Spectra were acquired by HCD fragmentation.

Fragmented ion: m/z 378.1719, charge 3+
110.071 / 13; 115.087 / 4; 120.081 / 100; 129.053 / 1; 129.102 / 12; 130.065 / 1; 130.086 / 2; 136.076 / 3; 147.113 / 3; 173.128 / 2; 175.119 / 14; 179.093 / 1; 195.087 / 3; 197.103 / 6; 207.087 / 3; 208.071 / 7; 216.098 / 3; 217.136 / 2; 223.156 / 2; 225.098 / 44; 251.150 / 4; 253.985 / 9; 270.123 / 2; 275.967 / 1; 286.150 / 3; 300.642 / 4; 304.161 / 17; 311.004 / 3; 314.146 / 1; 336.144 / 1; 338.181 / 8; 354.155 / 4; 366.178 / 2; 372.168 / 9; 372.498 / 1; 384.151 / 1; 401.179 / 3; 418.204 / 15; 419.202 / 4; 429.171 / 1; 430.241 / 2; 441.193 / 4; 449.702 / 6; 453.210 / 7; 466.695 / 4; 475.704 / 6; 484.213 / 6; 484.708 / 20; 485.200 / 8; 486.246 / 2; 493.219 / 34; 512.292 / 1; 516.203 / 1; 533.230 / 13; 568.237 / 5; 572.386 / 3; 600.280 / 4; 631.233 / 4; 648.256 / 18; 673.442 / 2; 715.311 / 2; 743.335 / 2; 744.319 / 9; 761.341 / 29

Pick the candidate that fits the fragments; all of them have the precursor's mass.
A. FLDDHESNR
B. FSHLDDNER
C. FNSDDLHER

B (FSHLDDNER). Match counts for b and y ions: 2 for A, 11 for B and 3 for C.

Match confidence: 99%
Assigned peaks: 120.081 Imm-F, 225.098 SH internal, 493.219 y8^2+, 761.341 y6, 484.708 y8-NH3^2+, 648.256 y5, 304.161 y2, 418.204 y3, 175.119 y1, 533.230 y4, 110.071 Imm-H, 744.319 y6-NH3, 372.168 b3, 338.181 SHL internal, 453.210 SHLD internal, 449.702 y7^2+, 197.103 SH-CO internal, 484.213 y8-H2O^2+, 631.233 y5-NH3, 600.280 b5, 354.155 b3-H2O, 441.193 y7-NH3^2+, 300.642 b5^2+, 251.150 HL internal, 207.087 SH-H2O internal, 401.179 y3-NH3, 286.150 y2-H2O, 223.156 HL-CO internal, 366.178 HLD internal, 743.335 y6-H2O, 372.498 prec-NH3^3+, 516.203 y4-NH3